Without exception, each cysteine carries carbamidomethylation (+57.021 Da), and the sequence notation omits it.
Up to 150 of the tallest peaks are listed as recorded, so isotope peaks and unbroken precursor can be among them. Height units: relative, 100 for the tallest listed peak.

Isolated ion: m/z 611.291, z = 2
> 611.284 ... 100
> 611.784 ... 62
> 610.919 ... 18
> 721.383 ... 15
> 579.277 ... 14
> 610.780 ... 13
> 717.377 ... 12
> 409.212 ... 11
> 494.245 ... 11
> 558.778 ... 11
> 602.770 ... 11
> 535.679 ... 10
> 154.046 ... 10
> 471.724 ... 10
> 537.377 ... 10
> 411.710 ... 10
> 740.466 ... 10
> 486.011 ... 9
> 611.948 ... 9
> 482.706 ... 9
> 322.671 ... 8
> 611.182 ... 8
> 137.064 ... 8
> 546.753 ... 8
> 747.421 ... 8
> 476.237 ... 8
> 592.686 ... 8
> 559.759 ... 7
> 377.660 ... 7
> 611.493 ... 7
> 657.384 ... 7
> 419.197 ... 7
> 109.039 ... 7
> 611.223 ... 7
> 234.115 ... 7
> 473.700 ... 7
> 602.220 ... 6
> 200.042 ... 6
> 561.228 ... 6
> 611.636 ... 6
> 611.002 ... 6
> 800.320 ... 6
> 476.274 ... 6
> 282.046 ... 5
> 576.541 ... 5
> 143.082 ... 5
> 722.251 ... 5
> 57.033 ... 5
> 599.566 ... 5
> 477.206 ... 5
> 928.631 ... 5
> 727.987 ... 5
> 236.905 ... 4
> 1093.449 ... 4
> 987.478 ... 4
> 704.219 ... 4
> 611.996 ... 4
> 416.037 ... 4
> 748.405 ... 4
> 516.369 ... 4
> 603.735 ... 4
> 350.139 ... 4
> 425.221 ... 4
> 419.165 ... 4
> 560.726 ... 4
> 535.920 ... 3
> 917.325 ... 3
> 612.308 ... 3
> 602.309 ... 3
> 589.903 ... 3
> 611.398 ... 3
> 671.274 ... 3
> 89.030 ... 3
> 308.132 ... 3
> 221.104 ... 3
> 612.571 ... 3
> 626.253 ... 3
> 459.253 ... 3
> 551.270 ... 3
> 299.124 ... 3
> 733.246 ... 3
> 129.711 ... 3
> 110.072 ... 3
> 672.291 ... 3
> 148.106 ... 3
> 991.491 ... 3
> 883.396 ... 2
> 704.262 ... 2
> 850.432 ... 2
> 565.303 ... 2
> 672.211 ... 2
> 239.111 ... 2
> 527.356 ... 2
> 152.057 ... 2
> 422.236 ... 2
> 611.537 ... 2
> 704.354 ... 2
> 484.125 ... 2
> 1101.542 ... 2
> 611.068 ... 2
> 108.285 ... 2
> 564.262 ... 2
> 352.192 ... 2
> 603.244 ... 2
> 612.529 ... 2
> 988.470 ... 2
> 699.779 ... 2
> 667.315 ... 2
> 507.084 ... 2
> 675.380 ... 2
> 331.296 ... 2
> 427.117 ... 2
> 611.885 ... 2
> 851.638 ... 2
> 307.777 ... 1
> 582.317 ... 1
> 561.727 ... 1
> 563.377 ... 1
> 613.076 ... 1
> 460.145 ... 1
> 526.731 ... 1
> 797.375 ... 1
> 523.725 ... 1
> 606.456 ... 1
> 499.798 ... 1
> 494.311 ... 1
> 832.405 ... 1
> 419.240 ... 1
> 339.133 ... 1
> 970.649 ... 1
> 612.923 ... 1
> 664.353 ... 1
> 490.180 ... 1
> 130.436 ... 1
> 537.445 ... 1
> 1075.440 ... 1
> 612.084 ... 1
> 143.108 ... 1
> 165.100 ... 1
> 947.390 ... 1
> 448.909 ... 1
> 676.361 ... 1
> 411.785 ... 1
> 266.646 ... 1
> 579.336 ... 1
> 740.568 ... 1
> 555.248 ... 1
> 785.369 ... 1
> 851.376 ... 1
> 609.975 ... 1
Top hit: unassigned
Observed mass: 1220.567 Da

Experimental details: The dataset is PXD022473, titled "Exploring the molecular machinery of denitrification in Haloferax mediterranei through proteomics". organism=Haloferax mediterranei ATCC 33500. Experimental condition: strain: R-4 (ATCC 33500); material: membrane fraction (detergent micelles); genotype: wild type; treatment: anaerobic with 50 mM nitrate (denitrifying); time: 6 days anaerobic incubation; medium: 20% salt water with 0.5% yeast extract; extract: Triton X-100 solubilised membrane proteins; method: reversed-phase peptide LC, positive ESI QTOF, Auto MS/MS. Digestion was done with trypsin. Tandem mass spectra were obtained by CID.